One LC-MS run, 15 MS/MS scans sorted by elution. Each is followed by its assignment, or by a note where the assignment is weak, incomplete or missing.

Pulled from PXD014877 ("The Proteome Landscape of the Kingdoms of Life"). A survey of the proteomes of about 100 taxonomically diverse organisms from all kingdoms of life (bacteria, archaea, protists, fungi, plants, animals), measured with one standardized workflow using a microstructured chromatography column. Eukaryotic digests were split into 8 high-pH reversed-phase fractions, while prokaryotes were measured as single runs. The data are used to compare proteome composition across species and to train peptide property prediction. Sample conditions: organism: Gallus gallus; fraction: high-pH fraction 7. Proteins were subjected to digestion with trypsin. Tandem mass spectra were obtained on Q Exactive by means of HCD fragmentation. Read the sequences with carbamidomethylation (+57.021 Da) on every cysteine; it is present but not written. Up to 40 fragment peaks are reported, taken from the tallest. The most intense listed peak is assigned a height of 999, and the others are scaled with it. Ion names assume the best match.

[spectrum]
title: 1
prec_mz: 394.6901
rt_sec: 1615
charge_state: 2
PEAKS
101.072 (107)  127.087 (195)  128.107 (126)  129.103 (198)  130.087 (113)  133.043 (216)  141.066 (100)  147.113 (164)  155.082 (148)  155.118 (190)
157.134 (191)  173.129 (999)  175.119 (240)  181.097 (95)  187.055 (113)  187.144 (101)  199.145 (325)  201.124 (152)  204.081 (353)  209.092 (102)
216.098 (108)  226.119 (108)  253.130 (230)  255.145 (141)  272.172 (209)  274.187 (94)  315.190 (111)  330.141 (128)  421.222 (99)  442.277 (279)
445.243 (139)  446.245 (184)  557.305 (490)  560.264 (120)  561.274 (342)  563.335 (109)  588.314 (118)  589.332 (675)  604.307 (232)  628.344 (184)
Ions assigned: a1 = 133.043, y1 = 175.119, a2 = 204.081, y2-NH3 = 255.145, y2 = 272.172, y4 = 442.277, y5 = 557.305, y6 = 628.344
Rank 1: CADAVPR, confident

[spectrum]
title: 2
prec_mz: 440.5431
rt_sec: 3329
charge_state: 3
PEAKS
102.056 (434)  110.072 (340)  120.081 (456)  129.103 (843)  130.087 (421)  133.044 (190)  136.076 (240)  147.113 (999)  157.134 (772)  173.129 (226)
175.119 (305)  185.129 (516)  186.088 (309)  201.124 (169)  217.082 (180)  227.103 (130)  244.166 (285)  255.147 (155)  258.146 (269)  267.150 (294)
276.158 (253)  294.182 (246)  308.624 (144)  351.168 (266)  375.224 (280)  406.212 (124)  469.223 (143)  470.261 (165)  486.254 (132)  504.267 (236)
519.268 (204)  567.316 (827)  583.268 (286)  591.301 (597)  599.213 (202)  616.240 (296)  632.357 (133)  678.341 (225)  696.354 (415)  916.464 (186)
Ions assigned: immonium E = 102.056, y1-H2O = 129.103, y1-NH3 = 130.087, a1 = 133.044, y1 = 147.113, y2-H2O = 258.146, y2 = 276.158, b5^2+ = 308.624, y3 = 375.224, y4-H2O = 486.254, y4 = 504.267, y5 = 591.301, b5-NH3 = 599.213, b5 = 616.240, y8 = 916.464
Rank 1: CDKPDLSEVEK, confident

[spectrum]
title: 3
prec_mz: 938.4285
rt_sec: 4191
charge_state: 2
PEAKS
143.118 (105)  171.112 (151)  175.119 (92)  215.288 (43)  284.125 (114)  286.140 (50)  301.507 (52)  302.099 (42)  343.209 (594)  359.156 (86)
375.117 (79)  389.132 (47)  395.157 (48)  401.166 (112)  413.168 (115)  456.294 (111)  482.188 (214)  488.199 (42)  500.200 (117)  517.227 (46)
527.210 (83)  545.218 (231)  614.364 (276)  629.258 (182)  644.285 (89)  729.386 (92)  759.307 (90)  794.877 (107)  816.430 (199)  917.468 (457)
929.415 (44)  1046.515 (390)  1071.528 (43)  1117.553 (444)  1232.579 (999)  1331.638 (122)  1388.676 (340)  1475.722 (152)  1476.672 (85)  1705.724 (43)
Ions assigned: a2 = 143.118, b2 = 171.112, y1 = 175.119, b3 = 286.140, int. ADD = 302.099, y3 = 343.209, int. DSGV = 359.156, int. DDSG = 375.117, int. ADDS = 389.132, b4 = 401.166, y4 = 456.294, b5 = 488.199, a6 = 517.227, b6-H2O = 527.210, b6 = 545.218, y6 = 614.364, b7 = 644.285, y7 = 729.386, b8 = 759.307, y8 = 816.430, y9 = 917.468, precursor-H2O^2+ = 929.415, y10 = 1046.515, y11 = 1117.553, y12 = 1232.579, y13 = 1331.638, y14 = 1388.676, y15 = 1475.722, y17 = 1705.724
Rank 1: VADDSGVDAETSDGTLPAR, confident

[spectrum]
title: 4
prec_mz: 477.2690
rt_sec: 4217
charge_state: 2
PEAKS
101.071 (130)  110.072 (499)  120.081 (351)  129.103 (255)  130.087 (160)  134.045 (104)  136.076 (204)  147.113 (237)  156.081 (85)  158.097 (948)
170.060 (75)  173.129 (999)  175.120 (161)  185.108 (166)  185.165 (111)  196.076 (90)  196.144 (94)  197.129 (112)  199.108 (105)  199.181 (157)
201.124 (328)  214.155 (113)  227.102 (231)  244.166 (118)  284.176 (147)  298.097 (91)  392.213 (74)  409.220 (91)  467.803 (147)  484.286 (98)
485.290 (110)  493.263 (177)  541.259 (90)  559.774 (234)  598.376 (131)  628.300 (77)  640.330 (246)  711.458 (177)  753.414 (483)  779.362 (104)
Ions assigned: immonium F = 120.081, y1-H2O = 129.103, y1-NH3 = 130.087, y1 = 147.113, a2 = 173.129, b2 = 201.124, y4 = 392.213, y5 = 493.263, y6 = 640.330, y7 = 753.414
Rank 1: TVLFTSASK, confident

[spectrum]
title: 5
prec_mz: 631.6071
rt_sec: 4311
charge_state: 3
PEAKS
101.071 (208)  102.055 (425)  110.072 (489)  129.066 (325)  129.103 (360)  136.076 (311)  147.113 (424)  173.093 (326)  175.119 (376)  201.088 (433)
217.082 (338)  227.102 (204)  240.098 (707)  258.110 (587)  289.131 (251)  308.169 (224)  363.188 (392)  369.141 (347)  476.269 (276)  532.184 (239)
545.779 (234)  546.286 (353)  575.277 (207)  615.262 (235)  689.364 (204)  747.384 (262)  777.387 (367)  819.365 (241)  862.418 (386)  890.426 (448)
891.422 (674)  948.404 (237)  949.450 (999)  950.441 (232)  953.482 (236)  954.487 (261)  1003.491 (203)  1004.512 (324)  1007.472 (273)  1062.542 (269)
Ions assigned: immonium Q = 101.071, immonium E = 102.055, y1-H2O = 129.103, y1 = 147.113, b2 = 217.082, b5 = 532.184, y6 = 777.387, y8 = 1007.472
Rank 1: TDEGEPEQTELQMEEK, fairly confident
Another precursor seems to contribute: EALSDDGVITDK/2 at m/z 631.81, with b2 = 201.088, y3 = 363.188, y4 = 476.269, y7 = 747.384, y8 = 862.418, y9 = 949.450

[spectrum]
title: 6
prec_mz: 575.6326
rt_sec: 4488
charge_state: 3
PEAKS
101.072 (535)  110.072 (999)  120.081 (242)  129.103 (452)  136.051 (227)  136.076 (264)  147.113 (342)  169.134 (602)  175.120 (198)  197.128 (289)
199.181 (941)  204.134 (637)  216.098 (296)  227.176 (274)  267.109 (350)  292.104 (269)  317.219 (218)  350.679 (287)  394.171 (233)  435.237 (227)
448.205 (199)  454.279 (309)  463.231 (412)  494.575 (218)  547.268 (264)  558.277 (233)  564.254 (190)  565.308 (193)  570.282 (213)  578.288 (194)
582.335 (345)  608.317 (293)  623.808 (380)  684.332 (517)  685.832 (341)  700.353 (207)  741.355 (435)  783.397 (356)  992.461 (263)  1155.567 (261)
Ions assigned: immonium Q = 101.072, immonium H = 110.072, y1-H2O = 129.103, y1 = 147.113, a2 = 199.181, y2 = 204.134, int. QS = 216.098, b2 = 227.176, y4 = 448.205, y5 = 547.268, y11^2+ = 578.288, y6 = 684.332, y13^2+ = 685.832, y14-NH3^2+ = 741.355, y7 = 783.397, y11 = 1155.567
Rank 1: LLQSQDSAVVHVDEGK, confident

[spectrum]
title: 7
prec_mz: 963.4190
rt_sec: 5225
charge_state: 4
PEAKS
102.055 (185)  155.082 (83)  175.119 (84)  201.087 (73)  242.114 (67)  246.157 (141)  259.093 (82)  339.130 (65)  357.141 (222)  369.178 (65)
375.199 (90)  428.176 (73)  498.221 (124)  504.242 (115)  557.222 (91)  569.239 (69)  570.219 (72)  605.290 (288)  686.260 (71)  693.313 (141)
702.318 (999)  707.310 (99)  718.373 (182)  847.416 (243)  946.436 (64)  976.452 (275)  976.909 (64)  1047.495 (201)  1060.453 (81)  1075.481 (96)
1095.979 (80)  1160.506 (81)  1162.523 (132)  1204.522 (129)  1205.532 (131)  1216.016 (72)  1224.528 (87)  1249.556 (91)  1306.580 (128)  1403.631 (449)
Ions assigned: immonium E = 102.055, int. PG = 155.082, y1 = 175.119, int. AE = 201.087, int. PGS = 242.114, y2 = 246.157, int. EE = 259.093, int. PGSD = 357.141, int. EAPA = 369.178, y3 = 375.199, int. PGSDA = 428.176, int. PAAEE = 498.221, y4 = 504.242, int. PGSDAE = 557.222, b7-NH3 = 570.219, y5 = 605.290, y13-H2O^2+ = 693.313, y13^2+ = 702.318, y6 = 718.373, y7 = 847.416, y8 = 976.452, y9 = 1047.495, y10 = 1162.523, b27-NH3^2+ = 1216.016, b27^2+ = 1224.528, y11 = 1249.556, y12 = 1306.580, y13 = 1403.631
Rank 1: SAEGNGAAEQNGSAPASGHGEAPAAEEPGSDAEELTEEAR, fairly confident

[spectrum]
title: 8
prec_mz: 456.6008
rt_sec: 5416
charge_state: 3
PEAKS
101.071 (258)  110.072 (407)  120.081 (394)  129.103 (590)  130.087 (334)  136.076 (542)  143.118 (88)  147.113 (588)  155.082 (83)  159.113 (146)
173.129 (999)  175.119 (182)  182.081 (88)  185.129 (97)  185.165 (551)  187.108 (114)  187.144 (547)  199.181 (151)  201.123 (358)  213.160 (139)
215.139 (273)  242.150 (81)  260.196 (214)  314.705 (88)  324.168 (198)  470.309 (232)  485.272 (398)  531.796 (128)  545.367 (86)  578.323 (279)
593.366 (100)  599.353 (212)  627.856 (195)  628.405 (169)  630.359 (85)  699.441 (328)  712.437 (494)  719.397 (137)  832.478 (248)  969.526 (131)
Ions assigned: immonium Q = 101.071, immonium H = 110.072, y1-H2O = 129.103, y1-NH3 = 130.087, y1 = 147.113, a2 = 185.165, b2 = 213.160, y2 = 260.196, int. SVH = 324.168, y8^2+ = 485.272, y10^2+ = 578.323, y11^2+ = 627.856, y6 = 719.397, y7 = 832.478
Rank 1: IVSVHLQETTLK, confident

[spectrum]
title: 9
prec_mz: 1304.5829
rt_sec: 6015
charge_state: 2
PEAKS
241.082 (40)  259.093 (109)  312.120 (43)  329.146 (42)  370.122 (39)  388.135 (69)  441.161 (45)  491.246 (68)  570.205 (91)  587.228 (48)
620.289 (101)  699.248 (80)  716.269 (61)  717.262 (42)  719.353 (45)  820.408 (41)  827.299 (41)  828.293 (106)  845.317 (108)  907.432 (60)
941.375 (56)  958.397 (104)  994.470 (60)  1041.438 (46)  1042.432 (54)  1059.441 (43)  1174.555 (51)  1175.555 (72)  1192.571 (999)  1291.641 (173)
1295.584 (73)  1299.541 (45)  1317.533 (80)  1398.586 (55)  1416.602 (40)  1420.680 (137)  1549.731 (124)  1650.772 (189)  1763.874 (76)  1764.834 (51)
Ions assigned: int. EE-H2O = 241.082, int. EE = 259.093, b3-NH3 = 312.120, b3 = 329.146, int. EEE-H2O = 370.122, int. EEE = 388.135, b4-NH3 = 441.161, y4 = 491.246, b5-NH3 = 570.205, b5 = 587.228, y5 = 620.289, b6-NH3 = 699.248, b6 = 716.269, y6 = 719.353, y7 = 820.408, b7-H2O = 827.299, b7-NH3 = 828.293, b7 = 845.317, y8 = 907.432, b8-NH3 = 941.375, b8 = 958.397, y9 = 994.470, b9-H2O = 1041.438, b9-NH3 = 1042.432, b9 = 1059.441, y11-H2O = 1174.555, y11-NH3 = 1175.555, y11 = 1192.571, y12 = 1291.641, precursor-H2O^2+ = 1295.584, b11 = 1317.533, b12-H2O = 1398.586, b12 = 1416.602, y13 = 1420.680, y14 = 1549.731, y15 = 1650.772, y16 = 1763.874
Rank 1: QAEEEEELTEEVPTSSTVENTEK, confident

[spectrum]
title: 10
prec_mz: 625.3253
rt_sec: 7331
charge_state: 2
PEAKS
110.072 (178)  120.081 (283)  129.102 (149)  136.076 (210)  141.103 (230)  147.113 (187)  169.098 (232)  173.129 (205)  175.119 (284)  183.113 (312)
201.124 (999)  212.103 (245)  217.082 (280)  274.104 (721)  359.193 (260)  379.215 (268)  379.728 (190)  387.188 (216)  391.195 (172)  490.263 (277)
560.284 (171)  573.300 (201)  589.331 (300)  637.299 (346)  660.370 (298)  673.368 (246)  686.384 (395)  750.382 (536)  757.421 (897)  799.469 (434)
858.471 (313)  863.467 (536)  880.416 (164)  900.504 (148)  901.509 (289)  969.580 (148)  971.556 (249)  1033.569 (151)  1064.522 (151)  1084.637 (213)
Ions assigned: y1 = 175.119, b2 = 217.082, b3 = 274.104, a4 = 359.193, b4 = 387.188, y5-CH4SO = 573.300, y5 = 637.299, y6-CH4SO = 686.384, y6 = 750.382, y7-CH4SO = 799.469, y7 = 863.467, y9-CH4SO = 969.580, y9 = 1033.569
Rank 1: TDGLLIDM[Oxidation]ISR, confident

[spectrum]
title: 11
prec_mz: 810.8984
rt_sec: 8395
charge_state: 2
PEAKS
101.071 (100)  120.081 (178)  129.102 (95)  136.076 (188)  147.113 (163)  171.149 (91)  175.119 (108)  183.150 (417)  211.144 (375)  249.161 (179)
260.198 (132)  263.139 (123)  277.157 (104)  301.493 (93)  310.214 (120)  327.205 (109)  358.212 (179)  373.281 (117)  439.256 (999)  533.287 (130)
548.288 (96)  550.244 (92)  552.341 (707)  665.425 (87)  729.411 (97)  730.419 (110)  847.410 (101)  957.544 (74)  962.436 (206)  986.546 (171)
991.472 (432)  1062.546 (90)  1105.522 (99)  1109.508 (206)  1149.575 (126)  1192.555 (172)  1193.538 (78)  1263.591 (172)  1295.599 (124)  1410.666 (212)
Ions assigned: immonium Q = 101.071, immonium F = 120.081, y1-H2O = 129.102, y1 = 147.113, a2 = 183.150, b2 = 211.144, b3 = 358.212, y8 = 991.472, y9 = 1105.522, y10 = 1192.555, y11 = 1263.591, y12 = 1410.666
Rank 1: PLFASNPFEQDVEK, fairly confident

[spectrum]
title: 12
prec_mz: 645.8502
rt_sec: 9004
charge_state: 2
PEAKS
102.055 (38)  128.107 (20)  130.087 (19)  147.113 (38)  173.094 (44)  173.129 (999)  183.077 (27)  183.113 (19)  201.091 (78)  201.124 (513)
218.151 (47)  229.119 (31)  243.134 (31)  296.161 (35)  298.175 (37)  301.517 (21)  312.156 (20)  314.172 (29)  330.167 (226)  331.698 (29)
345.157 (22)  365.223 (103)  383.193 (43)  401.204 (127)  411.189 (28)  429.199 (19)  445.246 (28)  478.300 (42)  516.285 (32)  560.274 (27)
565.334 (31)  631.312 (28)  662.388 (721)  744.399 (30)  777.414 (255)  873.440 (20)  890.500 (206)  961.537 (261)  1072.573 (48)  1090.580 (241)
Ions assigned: immonium E = 102.055, y1-NH3 = 130.087, y1 = 147.113, a2 = 173.129, b2-H2O = 183.113, b2 = 201.124, y2 = 218.151, int. LD = 229.119, int. LE = 243.134, int. LEA-H2O = 296.161, int. PSL = 298.175, b3-H2O = 312.156, int. LEA = 314.172, b3 = 330.167, y6^2+ = 331.698, y3 = 365.223, b4-H2O = 383.193, b4 = 401.204, int. EALD = 429.199, int. PSLF = 445.246, y4 = 478.300, int. PSLFA = 516.285, y5 = 565.334, y6 = 662.388, y7 = 777.414, y8 = 890.500, y9 = 961.537, y10-H2O = 1072.573, y10 = 1090.580
Rank 1: SLEALDPSLFAK, confident

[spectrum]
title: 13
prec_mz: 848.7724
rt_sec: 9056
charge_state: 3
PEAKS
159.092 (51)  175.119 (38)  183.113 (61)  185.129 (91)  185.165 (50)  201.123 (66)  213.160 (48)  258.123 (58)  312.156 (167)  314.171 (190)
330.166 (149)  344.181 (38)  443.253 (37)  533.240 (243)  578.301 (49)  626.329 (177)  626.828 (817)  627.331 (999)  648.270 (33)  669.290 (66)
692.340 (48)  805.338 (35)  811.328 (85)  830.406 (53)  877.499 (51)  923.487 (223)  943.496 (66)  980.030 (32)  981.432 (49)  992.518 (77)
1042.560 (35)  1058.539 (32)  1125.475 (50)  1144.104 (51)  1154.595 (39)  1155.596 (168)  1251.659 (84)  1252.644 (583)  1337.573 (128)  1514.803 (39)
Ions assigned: immonium W = 159.092, y1 = 175.119, b2 = 258.123, y17^2+ = 923.487, y18^2+ = 980.030, y21^2+ = 1144.104, y14 = 1514.803
Rank 1: WAAQELPPHPTAEGSAQLCVLIR, tentative

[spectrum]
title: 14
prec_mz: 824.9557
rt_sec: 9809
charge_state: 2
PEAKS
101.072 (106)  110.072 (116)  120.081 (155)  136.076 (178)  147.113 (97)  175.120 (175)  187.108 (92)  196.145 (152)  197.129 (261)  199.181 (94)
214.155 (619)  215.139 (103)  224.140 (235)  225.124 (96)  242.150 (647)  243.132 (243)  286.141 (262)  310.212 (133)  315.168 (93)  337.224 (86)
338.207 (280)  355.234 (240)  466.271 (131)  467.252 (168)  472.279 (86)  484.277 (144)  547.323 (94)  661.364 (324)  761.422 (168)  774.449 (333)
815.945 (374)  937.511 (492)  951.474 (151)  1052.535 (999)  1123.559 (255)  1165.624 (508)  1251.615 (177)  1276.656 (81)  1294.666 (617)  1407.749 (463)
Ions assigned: a1 = 101.072, immonium Y = 136.076, y1 = 175.120, a2 = 214.155, int. IE-CO = 215.139, b2-H2O = 224.140, b2-NH3 = 225.124, b2 = 242.150, int. IE = 243.132, b3-H2O = 337.224, b3-NH3 = 338.207, b3 = 355.234, b4-H2O = 466.271, b4-NH3 = 467.252, b4 = 484.277, y5 = 547.323, y6 = 661.364, y7 = 774.449, precursor-H2O^2+ = 815.945, y8 = 937.511, y9 = 1052.535, y10 = 1165.624, y11-H2O = 1276.656, y11 = 1294.666, y12 = 1407.749
Rank 1: QLIELDYLNTASIR, fairly confident
Another precursor seems to contribute: ADVIQATGDAICIFR/2 at m/z 825.42, with b3 = 286.141, y8 = 951.474, y10 = 1123.559, y11 = 1251.615

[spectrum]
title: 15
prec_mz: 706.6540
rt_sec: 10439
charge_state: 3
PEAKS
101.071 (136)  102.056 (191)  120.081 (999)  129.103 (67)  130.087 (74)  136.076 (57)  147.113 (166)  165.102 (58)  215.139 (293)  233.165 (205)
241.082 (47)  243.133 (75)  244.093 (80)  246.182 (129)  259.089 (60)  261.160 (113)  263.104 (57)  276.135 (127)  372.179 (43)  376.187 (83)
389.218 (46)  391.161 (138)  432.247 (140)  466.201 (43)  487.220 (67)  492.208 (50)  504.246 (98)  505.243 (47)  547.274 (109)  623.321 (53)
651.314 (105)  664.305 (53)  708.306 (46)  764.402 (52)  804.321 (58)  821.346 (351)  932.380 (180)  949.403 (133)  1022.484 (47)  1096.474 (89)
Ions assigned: immonium Q = 101.071, immonium E = 102.056, immonium F = 120.081, y1-H2O = 129.103, y1-NH3 = 130.087, y1 = 147.113, int. LE-CO = 215.139, a2 = 233.165, int. LE = 243.133, int. QD = 244.093, y2 = 246.182, b2 = 261.160, int. DF = 263.104, int. FQ = 276.135, int. LEE = 372.179, int. DFL = 376.187, b3 = 389.218, int. FQD = 391.161, y4 = 432.247, y8-H2O^2+ = 466.201, b4-NH3 = 487.220, b4 = 504.246, y5 = 547.274, a5 = 623.321, b5 = 651.314, b6 = 764.402, y7-NH3 = 804.321, y7 = 821.346, y8-NH3 = 932.380, y8 = 949.403, b8 = 1022.484, y9 = 1096.474
Rank 1: LFQDFLEEFQNCDGEVK, confident